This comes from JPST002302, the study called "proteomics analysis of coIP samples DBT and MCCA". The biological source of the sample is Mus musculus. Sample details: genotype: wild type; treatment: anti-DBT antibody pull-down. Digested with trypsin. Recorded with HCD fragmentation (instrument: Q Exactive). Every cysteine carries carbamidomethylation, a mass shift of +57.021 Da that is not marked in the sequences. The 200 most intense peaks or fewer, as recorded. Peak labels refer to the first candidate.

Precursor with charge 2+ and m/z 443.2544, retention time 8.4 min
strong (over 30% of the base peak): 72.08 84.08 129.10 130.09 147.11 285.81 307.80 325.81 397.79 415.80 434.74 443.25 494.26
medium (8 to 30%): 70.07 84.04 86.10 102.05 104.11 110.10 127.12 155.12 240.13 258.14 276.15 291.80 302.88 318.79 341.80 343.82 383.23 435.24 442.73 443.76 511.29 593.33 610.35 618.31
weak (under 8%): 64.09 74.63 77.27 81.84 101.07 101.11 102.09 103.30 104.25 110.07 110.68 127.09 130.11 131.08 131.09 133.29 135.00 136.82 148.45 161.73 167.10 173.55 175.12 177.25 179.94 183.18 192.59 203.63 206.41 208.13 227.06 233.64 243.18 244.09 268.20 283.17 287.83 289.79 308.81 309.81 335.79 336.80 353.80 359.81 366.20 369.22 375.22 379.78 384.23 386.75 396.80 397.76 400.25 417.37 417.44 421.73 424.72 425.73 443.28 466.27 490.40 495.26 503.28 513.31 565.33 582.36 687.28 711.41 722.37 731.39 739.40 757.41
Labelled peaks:
- immonium V, 72.08
- immonium E-H2O, 84.04
- immonium K-NH3, 84.08
- immonium L/I, 86.10
- immonium Q, 101.07
- immonium K, 101.11
- immonium E, 102.05
- a1, 127.12
- y1-H2O, 129.10
- y1-NH3, 130.09
- y1-H2O isotope, 130.11
- y1-NH3 isotope, 131.09
- y1, 147.11
- b1, 155.12
- y2-H2O, 258.14
- b2, 268.20
- y2, 276.15
- y6 2+, 366.20
- y3, 375.22
- b3, 383.23
- b3 isotope, 384.23
- parent-NH3 2+, 434.74
- parent-NH3 2+ isotope, 435.24
- parent 2+, 443.25
- parent 2+ isotope, 443.76
- b4-NH3, 494.26
- b4-NH3 isotope, 495.26
- y4, 503.28
- b4, 511.29
- a5, 582.36
- b5-NH3, 593.33
- b5, 610.35
- y5, 618.31
- b6-NH3, 722.37
- y6, 731.39
- b6, 739.40
Proposed sequence: (+26)-KLDQVEK
Reliability: fairly confident
PTMs: an acetaldehyde adduct on the N-terminus
Theoretical neutral mass: 884.4967 Da
Explained intensity: 48%
Bonds covered: 6 of 6